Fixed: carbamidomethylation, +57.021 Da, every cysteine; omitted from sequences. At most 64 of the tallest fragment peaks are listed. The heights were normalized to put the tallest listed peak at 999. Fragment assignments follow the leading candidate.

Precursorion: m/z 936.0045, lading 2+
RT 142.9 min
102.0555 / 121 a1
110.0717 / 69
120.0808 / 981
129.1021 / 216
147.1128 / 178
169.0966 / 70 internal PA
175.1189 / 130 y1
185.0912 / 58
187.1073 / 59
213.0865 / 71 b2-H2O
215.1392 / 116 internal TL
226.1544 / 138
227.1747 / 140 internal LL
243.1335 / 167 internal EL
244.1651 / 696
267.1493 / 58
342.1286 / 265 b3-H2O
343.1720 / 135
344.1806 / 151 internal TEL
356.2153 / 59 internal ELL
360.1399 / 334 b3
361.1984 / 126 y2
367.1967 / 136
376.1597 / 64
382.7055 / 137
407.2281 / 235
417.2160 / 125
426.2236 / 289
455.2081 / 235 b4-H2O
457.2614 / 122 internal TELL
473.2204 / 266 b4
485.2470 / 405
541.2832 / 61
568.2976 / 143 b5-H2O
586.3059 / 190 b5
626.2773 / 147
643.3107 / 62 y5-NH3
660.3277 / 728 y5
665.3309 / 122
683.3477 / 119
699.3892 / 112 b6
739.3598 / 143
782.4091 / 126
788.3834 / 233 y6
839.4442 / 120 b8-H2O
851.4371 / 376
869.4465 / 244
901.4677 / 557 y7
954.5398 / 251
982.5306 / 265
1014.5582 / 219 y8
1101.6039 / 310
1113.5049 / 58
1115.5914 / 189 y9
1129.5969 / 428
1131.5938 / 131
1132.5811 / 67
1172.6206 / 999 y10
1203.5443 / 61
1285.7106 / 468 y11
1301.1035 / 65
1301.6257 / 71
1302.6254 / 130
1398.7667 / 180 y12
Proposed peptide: ETELLLGTLLQPAMWR
ID confidence: 99%
Mods: none
Monoisotopic mass: 1870.0023 Da
Error: -4.2 ppm
Matched intensity: 48%
Bonds covered: 11 of 15
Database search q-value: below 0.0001
Source protein: Undifferentiated embryonic cell transcription factor 1 (Utf1, Q6J1H4)
Residues: 67-82
Measured neutral mass: 1869.994 Da

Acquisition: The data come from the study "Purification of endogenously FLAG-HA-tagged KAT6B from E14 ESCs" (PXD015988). Species sampled: Mus musculus. Enzyme: trypsin. Spectra were recorded on Orbitrap Fusion Lumos using HCD fragmentation.